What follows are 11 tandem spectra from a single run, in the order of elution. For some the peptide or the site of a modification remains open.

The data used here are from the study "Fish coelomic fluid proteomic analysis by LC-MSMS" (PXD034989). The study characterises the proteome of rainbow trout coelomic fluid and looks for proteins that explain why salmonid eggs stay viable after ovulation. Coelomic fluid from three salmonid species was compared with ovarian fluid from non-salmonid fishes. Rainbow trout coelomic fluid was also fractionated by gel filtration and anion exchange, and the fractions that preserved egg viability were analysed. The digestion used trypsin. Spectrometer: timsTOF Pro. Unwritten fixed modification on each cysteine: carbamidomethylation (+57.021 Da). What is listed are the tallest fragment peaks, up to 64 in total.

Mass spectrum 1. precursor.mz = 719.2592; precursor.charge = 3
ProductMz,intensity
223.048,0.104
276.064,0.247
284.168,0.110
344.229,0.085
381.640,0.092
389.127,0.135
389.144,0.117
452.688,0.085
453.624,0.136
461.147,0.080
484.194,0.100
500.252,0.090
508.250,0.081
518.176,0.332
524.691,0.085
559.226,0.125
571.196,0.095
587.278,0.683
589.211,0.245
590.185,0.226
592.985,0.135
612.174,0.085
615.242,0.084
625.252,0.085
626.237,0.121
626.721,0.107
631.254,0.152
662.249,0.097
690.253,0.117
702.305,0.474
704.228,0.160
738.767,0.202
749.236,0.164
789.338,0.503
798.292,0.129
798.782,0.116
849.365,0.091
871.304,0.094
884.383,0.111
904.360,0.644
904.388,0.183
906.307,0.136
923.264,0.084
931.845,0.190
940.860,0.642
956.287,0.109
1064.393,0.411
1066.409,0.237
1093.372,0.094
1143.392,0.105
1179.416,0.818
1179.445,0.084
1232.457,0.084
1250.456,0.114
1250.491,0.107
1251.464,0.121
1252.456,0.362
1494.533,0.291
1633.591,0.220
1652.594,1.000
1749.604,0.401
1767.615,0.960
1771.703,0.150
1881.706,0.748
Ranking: {"DCLDGTDEADCDSDSTDHK": 0.99}
Matched intensity: 60%; Cleavages seen: 15 of 18; Neutral mass: 2154.756 Da; Residues whose order the peaks leave open: D1-C2, T16-D17, H18-K19
Peak labels: [(276.064, "b2"), (284.168, "y2"), (389.127, "internal-DGTD"), (389.144, "b3"), (452.688, "y8^2+"), (500.252, "y4"), (587.278, "y5"), (662.249, "b6"), (690.253, "y12^2+"), (702.305, "y6"), (738.767, "y13-H2O^2+"), (789.338, "y7"), (798.292, "y14^2+"), (904.360, "y8"), (906.307, "b8"), (931.845, "y17-H2O^2+"), (940.860, "y17^2+"), (1064.393, "y9"), (1179.416, "y10"), (1232.457, "y11-H2O"), (1250.456, "y11"), (1251.464, "y11 iso1"), (1494.533, "y13"), (1652.594, "y15"), (1749.604, "y16-H2O"), (1767.615, "y16")]

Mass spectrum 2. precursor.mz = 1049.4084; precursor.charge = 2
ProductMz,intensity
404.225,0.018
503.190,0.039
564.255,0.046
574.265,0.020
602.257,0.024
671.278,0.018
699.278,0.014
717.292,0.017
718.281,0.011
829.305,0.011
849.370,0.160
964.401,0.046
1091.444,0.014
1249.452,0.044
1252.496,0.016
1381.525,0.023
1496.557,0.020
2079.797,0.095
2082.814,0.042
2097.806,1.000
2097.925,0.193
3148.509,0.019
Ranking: {"LCNDVDECQDPGMCGTAR": 0.90}
Matched intensity: 79%; Cleavages seen: 8 of 17; Neutral mass: 2096.802 Da; Residues whose order the peaks leave open: L1-D4, C8-Q9, P11-M13, G15-R18
Peak labels: [(404.225, "y4"), (503.190, "b4"), (564.255, "y5"), (574.265, "a5"), (602.257, "b5"), (699.278, "b6-H2O"), (717.292, "b6"), (829.305, "b7-NH3"), (849.370, "y8"), (964.401, "y9"), (1249.452, "b10"), (1252.496, "y11"), (1381.525, "y12"), (1496.557, "y13"), (2097.806, "p")]

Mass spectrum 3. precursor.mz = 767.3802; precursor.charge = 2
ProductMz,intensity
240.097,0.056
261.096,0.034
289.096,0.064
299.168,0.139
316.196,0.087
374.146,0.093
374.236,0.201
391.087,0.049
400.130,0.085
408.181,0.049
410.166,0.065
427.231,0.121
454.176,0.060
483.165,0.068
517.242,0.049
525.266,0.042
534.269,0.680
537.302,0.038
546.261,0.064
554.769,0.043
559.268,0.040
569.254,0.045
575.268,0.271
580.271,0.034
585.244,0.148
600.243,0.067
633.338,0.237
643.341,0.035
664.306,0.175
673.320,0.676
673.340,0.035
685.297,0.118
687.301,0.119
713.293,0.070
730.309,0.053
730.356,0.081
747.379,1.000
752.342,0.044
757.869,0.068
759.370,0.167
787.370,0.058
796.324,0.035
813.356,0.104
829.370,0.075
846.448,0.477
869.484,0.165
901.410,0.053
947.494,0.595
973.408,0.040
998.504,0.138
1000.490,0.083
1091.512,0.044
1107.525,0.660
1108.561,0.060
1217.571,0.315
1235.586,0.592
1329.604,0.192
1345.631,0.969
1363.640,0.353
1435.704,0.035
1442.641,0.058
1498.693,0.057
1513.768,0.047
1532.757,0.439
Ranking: {"GLQQCTVNVCLNK": 0.99}
Matched intensity: 67%; Cleavages seen: 9 of 12; Neutral mass: 1532.746 Da; Residues whose order the peaks leave open: G1-L2, L11-K13
Peak labels: [(289.096, "internal-QC"), (299.168, "b3"), (374.146, "internal-NVC"), (374.236, "y3"), (427.231, "b4"), (517.242, "y4-NH3"), (534.269, "y4"), (569.254, "b5-H2O"), (633.338, "y5"), (673.320, "y11-H2O^2+"), (730.356, "y6-NH3"), (747.379, "y6"), (787.370, "b7"), (846.448, "y7"), (901.410, "b8"), (947.494, "y8"), (1000.490, "b9"), (1107.525, "y9"), (1217.571, "y10-H2O"), (1235.586, "y10"), (1345.631, "y11-H2O"), (1363.640, "y11")]

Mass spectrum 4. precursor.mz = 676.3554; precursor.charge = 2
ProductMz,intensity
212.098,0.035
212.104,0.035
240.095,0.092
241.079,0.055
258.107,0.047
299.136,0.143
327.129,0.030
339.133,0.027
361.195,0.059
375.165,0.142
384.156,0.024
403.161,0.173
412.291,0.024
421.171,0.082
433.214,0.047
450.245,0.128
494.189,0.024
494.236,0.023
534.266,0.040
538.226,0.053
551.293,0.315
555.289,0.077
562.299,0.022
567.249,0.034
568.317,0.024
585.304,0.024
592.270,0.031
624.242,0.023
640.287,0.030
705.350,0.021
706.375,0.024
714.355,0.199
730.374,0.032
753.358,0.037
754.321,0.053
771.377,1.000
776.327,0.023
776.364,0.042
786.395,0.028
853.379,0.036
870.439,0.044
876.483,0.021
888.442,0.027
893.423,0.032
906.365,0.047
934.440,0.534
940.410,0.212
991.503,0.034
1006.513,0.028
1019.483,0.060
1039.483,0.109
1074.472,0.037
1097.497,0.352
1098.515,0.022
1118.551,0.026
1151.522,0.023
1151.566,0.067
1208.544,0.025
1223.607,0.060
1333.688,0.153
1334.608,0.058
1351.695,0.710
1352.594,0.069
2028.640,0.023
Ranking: {"KAIVSVDYDWR": 0.90}
Matched intensity: 22%; Cleavages seen: 7 of 10; Neutral mass: 1350.696 Da; Residues whose order the peaks leave open: A2-I3, D7-Y8, W10-R11
Peak labels: [(361.195, "y2"), (412.291, "b4"), (754.321, "y5"), (853.379, "y6"), (876.483, "b8"), (940.410, "y7"), (991.503, "b9"), (1039.483, "y8"), (1223.607, "y10"), (1351.695, "p")]

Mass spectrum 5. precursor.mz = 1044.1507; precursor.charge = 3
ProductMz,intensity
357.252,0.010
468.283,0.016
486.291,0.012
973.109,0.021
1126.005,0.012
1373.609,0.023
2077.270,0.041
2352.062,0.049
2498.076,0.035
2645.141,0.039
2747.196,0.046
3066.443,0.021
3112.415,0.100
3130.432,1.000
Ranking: {"LTGLTFM(ox)TNANAQASQSEDDTCTASVRPK": 0.60}
Neutral mass: 3129.430 Da
Peak labels: [(468.283, "b5-H2O"), (486.291, "b5"), (1373.609, "y25^2+"), (2498.076, "y23"), (2645.141, "y24"), (3130.432, "p")]

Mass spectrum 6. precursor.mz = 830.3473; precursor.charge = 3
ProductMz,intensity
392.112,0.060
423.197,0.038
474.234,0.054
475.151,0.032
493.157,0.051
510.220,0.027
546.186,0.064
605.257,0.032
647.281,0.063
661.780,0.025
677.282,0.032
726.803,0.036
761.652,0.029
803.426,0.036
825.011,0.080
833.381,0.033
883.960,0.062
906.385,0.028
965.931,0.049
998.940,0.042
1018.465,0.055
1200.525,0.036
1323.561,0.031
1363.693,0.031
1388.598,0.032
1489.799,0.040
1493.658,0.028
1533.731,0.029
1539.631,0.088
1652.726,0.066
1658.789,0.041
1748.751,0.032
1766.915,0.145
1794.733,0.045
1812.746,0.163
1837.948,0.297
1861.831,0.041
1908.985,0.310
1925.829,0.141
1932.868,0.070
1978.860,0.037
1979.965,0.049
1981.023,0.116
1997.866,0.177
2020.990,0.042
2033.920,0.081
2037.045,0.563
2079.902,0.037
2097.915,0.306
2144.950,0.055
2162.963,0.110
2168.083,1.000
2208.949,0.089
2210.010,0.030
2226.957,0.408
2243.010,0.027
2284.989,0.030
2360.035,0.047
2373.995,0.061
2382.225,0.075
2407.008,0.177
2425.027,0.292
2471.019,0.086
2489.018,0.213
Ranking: {"DM(ox)ETALCLSHDFFCVHSEM(ox)K": 0.99}
Matched intensity: 37%; Cleavages seen: 13 of 19; Neutral mass: 2488.020 Da; Residues whose order the peaks leave open: H10-D11, C14-V15, S17-K20
Peak labels: [(392.112, "b3"), (475.151, "b4-H2O"), (493.157, "b4"), (510.220, "y4"), (546.186, "b5-H2O"), (647.281, "y5"), (677.282, "b6"), (726.803, "y11^2+"), (906.385, "y7"), (998.940, "y16^2+"), (1200.525, "y9"), (1388.598, "y11-CH4SO"), (1539.631, "y12"), (1652.726, "y13"), (1748.751, "y14-CH4SO"), (1794.733, "y14-H2O"), (1812.746, "y14"), (1861.831, "y15-CH4SO"), (1925.829, "y15"), (1932.868, "y16-CH4SO"), (1978.860, "y16-H2O"), (2033.920, "y17-CH4SO"), (2079.902, "y17-H2O"), (2097.915, "y17"), (2162.963, "y18-CH4SO"), (2208.949, "y18-H2O"), (2226.957, "y18"), (2373.995, "y19"), (2489.018, "p")]

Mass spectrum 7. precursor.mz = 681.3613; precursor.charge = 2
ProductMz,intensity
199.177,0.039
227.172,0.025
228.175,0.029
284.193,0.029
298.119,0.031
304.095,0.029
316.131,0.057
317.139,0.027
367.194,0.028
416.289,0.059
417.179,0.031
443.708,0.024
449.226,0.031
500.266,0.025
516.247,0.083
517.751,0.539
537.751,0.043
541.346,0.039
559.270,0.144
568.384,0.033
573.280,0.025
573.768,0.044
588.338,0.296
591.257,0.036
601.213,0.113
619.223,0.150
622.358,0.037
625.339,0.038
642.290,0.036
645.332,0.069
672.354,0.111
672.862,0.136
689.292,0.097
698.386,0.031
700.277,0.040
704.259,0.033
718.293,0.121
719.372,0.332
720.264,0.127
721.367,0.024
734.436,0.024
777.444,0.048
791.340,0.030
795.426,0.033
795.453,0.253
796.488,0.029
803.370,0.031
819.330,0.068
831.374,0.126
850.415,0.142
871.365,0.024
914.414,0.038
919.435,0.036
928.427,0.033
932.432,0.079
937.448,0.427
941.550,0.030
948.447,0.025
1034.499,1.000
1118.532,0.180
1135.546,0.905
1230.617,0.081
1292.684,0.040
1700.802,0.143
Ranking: {"ILTPSMMGDVLGK": 0.99}
Matched intensity: 68%; Cleavages seen: 7 of 12; Neutral mass: 1360.708 Da; Residues whose order the peaks leave open: G8-D9, V10-K13
Peak labels: [(199.177, "a2"), (227.172, "b2"), (298.119, "internal-PSM-H2O"), (304.095, "internal-MGD"), (316.131, "internal-PSM"), (416.289, "y4"), (417.179, "internal-TPSM"), (517.751, "y10^2+"), (559.270, "y11-H2O^2+"), (588.338, "y6"), (619.223, "internal-PSMMGD"), (625.339, "b6-H2O"), (672.354, "p-H2O^2+"), (672.862, "p-H2O^2+ iso1"), (719.372, "y7"), (850.415, "y8"), (919.435, "y9-H2O"), (928.427, "b9-H2O"), (937.448, "y9"), (1034.499, "y10"), (1118.532, "y11-NH3"), (1135.546, "y11"), (1230.617, "y12-H2O")]

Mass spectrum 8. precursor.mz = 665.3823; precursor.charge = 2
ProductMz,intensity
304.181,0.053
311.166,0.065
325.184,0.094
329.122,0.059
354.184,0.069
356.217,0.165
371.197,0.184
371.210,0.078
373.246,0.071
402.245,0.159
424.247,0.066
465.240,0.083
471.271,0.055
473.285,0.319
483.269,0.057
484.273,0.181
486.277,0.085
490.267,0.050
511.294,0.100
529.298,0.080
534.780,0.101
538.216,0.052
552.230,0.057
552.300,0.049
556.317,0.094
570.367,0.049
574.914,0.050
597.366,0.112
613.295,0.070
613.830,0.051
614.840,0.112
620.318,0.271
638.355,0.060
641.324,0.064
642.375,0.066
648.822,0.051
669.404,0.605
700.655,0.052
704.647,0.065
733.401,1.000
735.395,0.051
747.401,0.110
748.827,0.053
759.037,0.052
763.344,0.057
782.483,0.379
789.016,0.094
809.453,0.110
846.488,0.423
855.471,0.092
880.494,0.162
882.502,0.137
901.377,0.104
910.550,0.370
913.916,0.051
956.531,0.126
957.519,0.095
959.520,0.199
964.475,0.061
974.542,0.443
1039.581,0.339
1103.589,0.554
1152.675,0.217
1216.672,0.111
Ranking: {"ILEQIIM(ox)AVQR": 0.99}
Matched intensity: 58%; Cleavages seen: 8 of 10; Neutral mass: 1328.750 Da; Residues whose order the peaks leave open: V9-R11
Peak labels: [(356.217, "b3"), (402.245, "y3"), (473.285, "y4"), (484.273, "b4"), (552.300, "y9^2+"), (556.317, "y5-CH4SO"), (597.366, "b5"), (620.318, "y5"), (669.404, "y6-CH4SO"), (733.401, "y6"), (782.483, "y7-CH4SO"), (846.488, "y7"), (910.550, "y8-CH4SO"), (957.519, "y8-NH3"), (974.542, "y8"), (1103.589, "y9"), (1152.675, "y10-CH4SO"), (1216.672, "y10")]

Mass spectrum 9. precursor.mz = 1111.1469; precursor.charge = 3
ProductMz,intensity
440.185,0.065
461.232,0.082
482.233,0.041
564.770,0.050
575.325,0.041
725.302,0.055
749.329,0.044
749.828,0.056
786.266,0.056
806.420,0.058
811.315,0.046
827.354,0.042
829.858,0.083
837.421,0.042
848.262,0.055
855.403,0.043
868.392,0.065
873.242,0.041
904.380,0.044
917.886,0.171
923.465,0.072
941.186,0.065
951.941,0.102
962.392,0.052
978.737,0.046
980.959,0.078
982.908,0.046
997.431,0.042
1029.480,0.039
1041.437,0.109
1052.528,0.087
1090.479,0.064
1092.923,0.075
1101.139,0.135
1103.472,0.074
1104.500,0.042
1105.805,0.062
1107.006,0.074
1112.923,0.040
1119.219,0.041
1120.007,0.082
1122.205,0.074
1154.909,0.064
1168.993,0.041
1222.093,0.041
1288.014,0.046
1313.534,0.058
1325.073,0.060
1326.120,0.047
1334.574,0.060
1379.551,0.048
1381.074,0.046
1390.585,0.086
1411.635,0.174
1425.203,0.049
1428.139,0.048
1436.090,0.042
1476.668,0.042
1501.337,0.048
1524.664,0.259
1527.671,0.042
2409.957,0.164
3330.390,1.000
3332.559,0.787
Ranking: {"NHDGIVTMEELEEYM(ox)DPM(ox)NEYNALNEAK": 0.90}
Matched intensity: 19%; Cleavages seen: 8 of 27; Neutral mass: 3330.419 Da; Residues whose order the peaks leave open: N1-M8, L11-E13, Y14-M15, D16-E20, Y21-A23, N25-K28
Peak labels: [(461.232, "y4"), (749.329, "b13^2+"), (749.828, "b13^2+ iso1"), (827.354, "y14-H2O^2+"), (868.392, "b8"), (904.380, "b15^2+"), (917.886, "y15^2+"), (997.431, "b9"), (1103.472, "y18^2+"), (1379.551, "b23^2+"), (1436.090, "b24^2+"), (1524.664, "y13"), (2409.957, "b20")]

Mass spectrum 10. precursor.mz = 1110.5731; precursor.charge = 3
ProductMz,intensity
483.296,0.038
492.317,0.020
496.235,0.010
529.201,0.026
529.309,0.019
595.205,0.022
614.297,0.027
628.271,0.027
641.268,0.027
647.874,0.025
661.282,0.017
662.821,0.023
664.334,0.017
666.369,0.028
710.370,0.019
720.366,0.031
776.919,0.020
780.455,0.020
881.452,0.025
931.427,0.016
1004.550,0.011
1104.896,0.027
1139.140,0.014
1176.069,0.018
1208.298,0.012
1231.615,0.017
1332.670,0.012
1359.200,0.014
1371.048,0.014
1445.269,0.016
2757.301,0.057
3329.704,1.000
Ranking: {"LQVTSSNGEHTAVLIPDMGSLESIALHPLSGR": 0.60}
Neutral mass: 3328.697 Da
Peak labels: [(529.309, "y5"), (662.821, "b13^2+"), (666.369, "y6"), (710.370, "b14-H2O^2+"), (881.452, "y17-H2O^2+"), (1104.896, "p-NH3^3+"), (1139.140, "y22^2+"), (1231.615, "b24-H2O^2+"), (1332.670, "b26^2+"), (3329.704, "p")]

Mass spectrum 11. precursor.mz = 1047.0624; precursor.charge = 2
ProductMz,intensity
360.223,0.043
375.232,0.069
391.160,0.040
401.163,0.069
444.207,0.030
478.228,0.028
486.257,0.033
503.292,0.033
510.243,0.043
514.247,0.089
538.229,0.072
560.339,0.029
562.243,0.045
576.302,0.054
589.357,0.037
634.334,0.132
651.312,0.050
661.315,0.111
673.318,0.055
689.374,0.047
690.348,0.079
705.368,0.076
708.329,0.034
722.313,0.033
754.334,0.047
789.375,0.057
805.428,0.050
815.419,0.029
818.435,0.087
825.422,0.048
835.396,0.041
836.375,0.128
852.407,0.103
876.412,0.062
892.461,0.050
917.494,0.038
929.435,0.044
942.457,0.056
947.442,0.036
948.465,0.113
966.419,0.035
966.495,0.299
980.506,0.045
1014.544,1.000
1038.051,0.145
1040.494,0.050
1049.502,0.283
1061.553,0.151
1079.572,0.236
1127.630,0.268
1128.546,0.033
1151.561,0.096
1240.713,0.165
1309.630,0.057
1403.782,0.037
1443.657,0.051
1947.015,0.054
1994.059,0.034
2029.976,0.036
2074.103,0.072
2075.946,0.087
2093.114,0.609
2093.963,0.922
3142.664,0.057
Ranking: {"VFTLDNYLLPVEESINVK": 0.99}
Matched intensity: 52%; Cleavages seen: 12 of 17; Neutral mass: 2092.110 Da; Residues whose order the peaks leave open: F2-D5, S14-I15, N16-V17
Peak labels: [(360.223, "y3"), (444.207, "internal-TLDN"), (560.339, "y5"), (576.302, "b5"), (673.318, "b6-NH3"), (689.374, "y6"), (690.348, "b6"), (818.435, "y7"), (835.396, "b7-H2O"), (836.375, "b7-NH3"), (917.494, "y8"), (948.465, "b8-H2O"), (966.495, "b8"), (1014.544, "y9"), (1038.051, "p-H2O^2+"), (1061.553, "b9-H2O"), (1079.572, "b9"), (1127.630, "y10"), (1240.713, "y11"), (1403.782, "y12"), (1947.015, "b17"), (1994.059, "y17"), (2093.114, "p")]
Likely co-fragmented peptide: YQDFLGEEYMIAMQSLR (2+, m/z 1047.49): y3 375.232, y4 503.292, y5 634.334, y6 705.368